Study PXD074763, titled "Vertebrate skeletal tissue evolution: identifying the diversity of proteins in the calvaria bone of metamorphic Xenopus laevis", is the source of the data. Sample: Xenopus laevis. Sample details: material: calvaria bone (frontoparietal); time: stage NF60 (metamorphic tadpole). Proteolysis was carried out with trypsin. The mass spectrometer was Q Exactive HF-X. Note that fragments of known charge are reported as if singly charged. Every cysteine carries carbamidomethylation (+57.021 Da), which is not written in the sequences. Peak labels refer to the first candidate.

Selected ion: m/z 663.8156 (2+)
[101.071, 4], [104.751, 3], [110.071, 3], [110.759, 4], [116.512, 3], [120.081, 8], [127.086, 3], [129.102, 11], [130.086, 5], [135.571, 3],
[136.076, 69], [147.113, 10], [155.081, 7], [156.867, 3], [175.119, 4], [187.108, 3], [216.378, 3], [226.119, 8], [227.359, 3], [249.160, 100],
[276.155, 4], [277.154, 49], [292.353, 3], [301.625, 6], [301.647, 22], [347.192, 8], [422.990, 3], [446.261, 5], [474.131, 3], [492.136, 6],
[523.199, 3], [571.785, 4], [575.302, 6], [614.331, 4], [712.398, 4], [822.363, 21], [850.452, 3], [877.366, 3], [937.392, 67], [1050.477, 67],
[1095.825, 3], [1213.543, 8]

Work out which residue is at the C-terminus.
Lysine, symbol K.

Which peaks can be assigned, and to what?
147.11 is y(1)+ | 276.16 is y(2)+ | 347.19 is y(3)+ | 446.26 is y(4)+ | 575.30 is y(5)+ | 822.36 is y(7)+ | 937.39 is y(8)+ | 1050.48 is y(9)+ | 1213.54 is y(10)+ | 277.15 is b(2)+ | 129.10 is y(1)-H2O+ | 130.09 is y(1)-NH3+ | 249.16 is a(2)+ | 492.14 is int DCSE | 136.08 is Imm-Y

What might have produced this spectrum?
IYIDCSEVAEK
Certainty: very strong

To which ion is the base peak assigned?
The peak at m/z 249.160 belongs to a(2)+, i.e. the first 2 residues (IY), charge 1+, minus CO.